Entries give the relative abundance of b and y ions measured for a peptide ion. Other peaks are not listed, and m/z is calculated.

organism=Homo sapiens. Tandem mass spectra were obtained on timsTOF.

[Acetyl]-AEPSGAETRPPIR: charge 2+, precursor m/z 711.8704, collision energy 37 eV
385.256	81	y3
482.309	64	y4
555.241	22	b6
684.284	78	b7
739.457	100	y6
941.432	86	b9
996.559	91	y9
1083.591	79	y10
1180.643	74	y11
1248.622	53	b12

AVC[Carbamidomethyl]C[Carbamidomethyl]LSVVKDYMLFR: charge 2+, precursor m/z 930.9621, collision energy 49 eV
331.143	81	b3
435.271	23	y3
491.174	45	b4
566.312	33	y4
604.258	39	b5
729.375	64	y5
844.402	48	y6
972.497	19	y7
1257.666	100	y10

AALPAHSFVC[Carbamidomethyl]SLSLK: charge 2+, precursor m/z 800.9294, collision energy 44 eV
260.197	56	y2
353.218	31	b4
561.314	46	b6
648.346	41	b7
707.376	44	y6
806.444	64	y7
953.512	56	y8
1040.544	100	y9
1177.603	8	y10
1248.641	38	y11

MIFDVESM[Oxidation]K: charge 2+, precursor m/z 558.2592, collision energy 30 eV
245.132	76	b2
294.148	56	y2
381.180	37	y3
392.200	20	b3
507.227	37	b4
510.223	44	y4
609.291	100	y5
724.318	54	y6
735.338	13	b6
822.370	45	b7
871.387	98	y7
984.471	65	y8

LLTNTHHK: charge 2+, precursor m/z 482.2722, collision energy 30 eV
227.175	22	b2
421.231	31	y3
522.278	45	y4
636.321	69	y5
680.373	25	b6
737.369	62	y6
850.453	100	y7

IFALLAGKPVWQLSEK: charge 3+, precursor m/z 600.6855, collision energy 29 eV
261.160	13	b2
276.155	39	y2
332.197	100	b3
445.281	19	b4
476.271	32	y4
586.327	46	y10^2+
604.330	52	y5
621.846	40	y11^2+
678.388	42	y12^2+
734.930	48	y13^2+
770.448	69	y14^2+
790.409	44	y6
843.983	11	y15^2+
889.478	32	y7
986.531	26	y8
1242.684	63	y11

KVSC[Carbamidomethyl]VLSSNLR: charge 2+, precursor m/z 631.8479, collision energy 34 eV
315.203	67	b3
475.233	44	b4
489.278	42	y4
574.302	38	b5
576.310	71	y5
687.386	78	b6
689.394	71	y6
788.462	62	y7
948.493	23	y8
1035.525	100	y9
1134.594	26	y10

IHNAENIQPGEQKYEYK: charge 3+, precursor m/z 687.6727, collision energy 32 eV
340.162	52	b6^2+
365.193	100	b3
460.733	58	b8^2+
565.273	32	b5
571.280	50	y9^2+
602.282	51	y4
679.316	59	b6
730.377	47	y5
792.400	54	b7
848.912	58	y14^2+
858.436	35	y6
876.421	73	b15^2+
905.934	24	y15^2+
920.458	31	b8
974.463	62	y16^2+
987.478	73	y7
1044.500	35	y8
1141.552	20	y9

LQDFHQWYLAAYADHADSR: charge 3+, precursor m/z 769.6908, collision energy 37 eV
262.151	43	y2
357.177	59	b3
377.178	97	y3
385.185	45	b6^2+
386.173	65	y7^2+
448.215	70	y4
467.704	57	y8^2+
478.225	86	b7^2+
503.223	100	y9^2+
504.245	24	b4
538.741	70	y10^2+
559.756	30	b8^2+
585.274	97	y5
595.283	54	y11^2+
616.298	52	b9^2+
641.304	35	b5
651.817	46	b10^2+
676.815	65	y12^2+
687.336	60	b11^2+
700.301	66	y6
769.363	55	b6
769.855	59	y13^2+
771.338	48	y7
833.884	48	y14^2+
930.429	84	b15^2+
934.401	64	y8
955.442	34	b7
975.948	53	y16^2+
1005.438	26	y9
1023.461	66	b17^2+
1033.461	34	y17^2+
1076.476	72	y10
1097.490	27	y18^2+
1118.505	34	b8
1189.560	36	y11
1302.627	47	b10
1352.623	41	y12
1373.664	15	b11

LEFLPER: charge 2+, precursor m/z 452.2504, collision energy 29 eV
243.134	49	b2
401.214	100	y3
514.298	45	y4
661.367	40	y5
790.409	53	y6